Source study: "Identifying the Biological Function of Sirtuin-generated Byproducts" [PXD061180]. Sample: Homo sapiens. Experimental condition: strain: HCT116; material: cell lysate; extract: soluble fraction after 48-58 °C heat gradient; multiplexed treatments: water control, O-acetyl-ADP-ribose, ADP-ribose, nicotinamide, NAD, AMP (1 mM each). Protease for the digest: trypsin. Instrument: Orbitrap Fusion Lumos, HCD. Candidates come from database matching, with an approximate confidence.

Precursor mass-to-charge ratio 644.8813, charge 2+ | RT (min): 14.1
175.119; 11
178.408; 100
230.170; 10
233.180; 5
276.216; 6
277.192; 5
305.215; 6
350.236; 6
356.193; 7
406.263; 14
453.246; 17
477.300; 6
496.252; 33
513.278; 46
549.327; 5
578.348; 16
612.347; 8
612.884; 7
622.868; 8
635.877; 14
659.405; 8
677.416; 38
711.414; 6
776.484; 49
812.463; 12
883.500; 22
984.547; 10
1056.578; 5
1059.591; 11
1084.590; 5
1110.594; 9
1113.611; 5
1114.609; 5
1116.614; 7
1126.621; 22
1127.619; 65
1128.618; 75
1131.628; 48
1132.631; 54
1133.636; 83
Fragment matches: 175.119 = y1 +R, 513.278 = y5, 612.347 = y6 +V, 711.414 = y7 +V, 812.463 = y8 +T, 883.500 = y9 +A, 406.263 = b1 +(tmtpro)-T, 477.300 = b2 +A, 578.348 = b3 +T, 677.416 = b4 +V, 776.484 = b5 +V, 496.252 = y5-NH3, 659.405 = b4-H2O, 635.877 = parent-H2O++, 305.215 = intact tag
Best hit: (tmtpro)-TATVVPPSGR
Certainty: 0.99
Modifications: a TMTpro tag on the N-terminus
Elemental formula: C50[13C]7H98N14[15N]2O17
Precursor mass error: +0.7 ppm
Explained intensity: 33%
Source protein: Filamin-A (FLNA, P21333)
Protein's organism: Homo sapiens
Observed mass: 1287.748 Da
Peptide ends: one end was not made by the enzyme